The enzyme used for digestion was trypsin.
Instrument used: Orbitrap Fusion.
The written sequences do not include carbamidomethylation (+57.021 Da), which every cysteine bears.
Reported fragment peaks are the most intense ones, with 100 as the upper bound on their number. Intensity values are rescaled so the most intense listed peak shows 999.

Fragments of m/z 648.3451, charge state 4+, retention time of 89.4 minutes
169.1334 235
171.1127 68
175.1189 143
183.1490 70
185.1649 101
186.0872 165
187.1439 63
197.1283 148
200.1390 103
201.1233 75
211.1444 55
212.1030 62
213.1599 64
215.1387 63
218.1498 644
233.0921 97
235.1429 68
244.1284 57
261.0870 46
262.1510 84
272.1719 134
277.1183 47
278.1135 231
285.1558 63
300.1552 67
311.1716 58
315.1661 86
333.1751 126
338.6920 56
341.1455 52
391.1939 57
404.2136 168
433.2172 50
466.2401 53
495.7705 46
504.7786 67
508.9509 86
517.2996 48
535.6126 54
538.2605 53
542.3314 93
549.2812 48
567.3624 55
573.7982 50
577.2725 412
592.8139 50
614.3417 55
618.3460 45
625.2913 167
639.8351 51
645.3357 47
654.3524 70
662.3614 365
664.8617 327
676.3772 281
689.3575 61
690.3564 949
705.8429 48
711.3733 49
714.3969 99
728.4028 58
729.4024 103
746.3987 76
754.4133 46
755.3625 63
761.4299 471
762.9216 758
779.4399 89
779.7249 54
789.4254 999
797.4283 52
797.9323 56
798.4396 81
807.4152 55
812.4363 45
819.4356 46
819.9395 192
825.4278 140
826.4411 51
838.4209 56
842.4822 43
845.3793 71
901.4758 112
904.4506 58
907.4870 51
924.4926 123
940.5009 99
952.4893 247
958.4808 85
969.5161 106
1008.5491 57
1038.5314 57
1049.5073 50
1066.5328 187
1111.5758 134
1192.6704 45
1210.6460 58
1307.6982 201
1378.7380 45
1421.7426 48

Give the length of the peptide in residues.
Number of residues: 23.

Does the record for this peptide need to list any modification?
No reportable modification.

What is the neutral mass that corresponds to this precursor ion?
The calculation (m/z − 1.00728) × 4 returns 2589.351 Da.

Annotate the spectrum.
- y2, 218.1498
- y3, 333.1751
- y4, 404.2136
- y5, 517.2996
- y6, 618.3460
- y7, 746.3987
- y9, 958.4808
- y11²⁺, 614.3417
- y12²⁺, 664.8617
- y13²⁺, 714.3969
- y14²⁺, 762.9216
- y14³⁺, 508.9509
- y15²⁺, 819.9395
- y16²⁺, 901.4758
- b3, 433.2172
- b5, 577.2725
- b6, 690.3564
- b7, 789.4254
- b8, 952.4893
- b9, 1066.5328
- y2-H2O, 200.1390
- y2-NH3, 201.1233
- y3-H2O, 315.1661
- y10-NH3²⁺, 549.2812
- y11-NH3, 1210.6460
- y14-NH3²⁺, 754.4133
- b9-NH3, 1049.5073
- a6, 662.3614
- a7, 761.4299
- a8, 924.4926
- a9, 1038.5314
- internal PV-CO, 169.1334
- internal GI, 171.1127
- internal IV-CO, 185.1649
- internal TL-CO, 187.1439
- internal PV, 197.1283
- internal NP, 212.1030
- internal IV, 213.1599
- internal TL, 215.1387
- internal FE, 277.1183
- internal YN, 278.1135
- internal IAD, 300.1552
- internal NPV, 311.1716
- internal PDQ, 341.1455
- internal PVTLR, 567.3624

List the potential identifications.
RFESGIVYNPVTLRPDQTIADAK 99%

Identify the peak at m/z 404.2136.
m/z: 404.2136 | Ion: y4 | Description: the last 4 residues (ADAK), charge 1+

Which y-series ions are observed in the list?
y2, y3, y4, y5, y6, y7, y9, y11, y12, y13, y14, y15 and y16.